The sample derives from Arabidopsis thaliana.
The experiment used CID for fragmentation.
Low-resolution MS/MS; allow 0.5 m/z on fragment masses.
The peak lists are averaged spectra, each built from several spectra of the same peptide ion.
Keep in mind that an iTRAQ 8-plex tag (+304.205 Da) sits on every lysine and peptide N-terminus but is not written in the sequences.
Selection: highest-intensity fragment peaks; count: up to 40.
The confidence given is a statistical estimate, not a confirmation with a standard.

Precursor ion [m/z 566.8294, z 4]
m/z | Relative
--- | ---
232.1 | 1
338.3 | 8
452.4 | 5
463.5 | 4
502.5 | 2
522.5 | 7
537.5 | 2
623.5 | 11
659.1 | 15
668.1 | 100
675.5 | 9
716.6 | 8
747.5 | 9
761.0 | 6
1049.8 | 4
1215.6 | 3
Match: EQLALAADVPLTAESK (low)
Fragment ions:
338.3  b3(2+)
623.5  y9-H2O(2+)
659.1  y10-H2O(2+)
668.1  y10(2+)
675.5  b3
1049.8  y7
1215.6  b9